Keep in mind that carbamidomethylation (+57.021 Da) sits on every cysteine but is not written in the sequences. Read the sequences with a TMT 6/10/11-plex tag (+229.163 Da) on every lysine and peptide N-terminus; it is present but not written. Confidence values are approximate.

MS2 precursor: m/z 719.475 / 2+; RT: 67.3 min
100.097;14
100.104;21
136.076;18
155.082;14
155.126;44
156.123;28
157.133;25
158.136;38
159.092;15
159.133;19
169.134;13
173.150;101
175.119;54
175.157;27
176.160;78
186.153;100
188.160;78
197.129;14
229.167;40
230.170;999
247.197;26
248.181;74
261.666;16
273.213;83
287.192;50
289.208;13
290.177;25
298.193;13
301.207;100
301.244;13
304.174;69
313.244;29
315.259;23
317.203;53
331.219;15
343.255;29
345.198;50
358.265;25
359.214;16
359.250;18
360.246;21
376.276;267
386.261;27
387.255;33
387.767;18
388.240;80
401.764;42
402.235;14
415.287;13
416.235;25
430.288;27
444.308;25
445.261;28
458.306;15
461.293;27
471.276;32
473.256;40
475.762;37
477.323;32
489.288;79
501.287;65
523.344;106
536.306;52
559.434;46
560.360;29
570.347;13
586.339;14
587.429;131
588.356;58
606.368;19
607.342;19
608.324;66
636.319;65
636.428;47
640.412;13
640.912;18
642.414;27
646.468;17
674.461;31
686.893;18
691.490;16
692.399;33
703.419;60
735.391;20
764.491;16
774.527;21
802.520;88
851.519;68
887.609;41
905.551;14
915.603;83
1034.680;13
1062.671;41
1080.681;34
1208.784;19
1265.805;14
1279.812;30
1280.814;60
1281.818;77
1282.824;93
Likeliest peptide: KSIAGFK
How sure: 50%
Identified fragments: intact tag at 230.170; y1 at 376.276; b1 at 587.429; y2 at 523.344; b5 at 915.603; y6 at 851.519; a1 at 559.434; b6 at 1062.671; a5 at 887.609; b2 at 674.461; y1-H2O at 358.265; y1-NH3 at 359.250; a2 at 646.468; y5 at 764.491; b5++ at 458.306; a6 at 1034.680

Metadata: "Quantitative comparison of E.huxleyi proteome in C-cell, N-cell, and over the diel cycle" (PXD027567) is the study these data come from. Source species: Emiliania huxleyi. Digestion protease: trypsin. MS2 spectra: HCD, acquired on Q Exactive HF.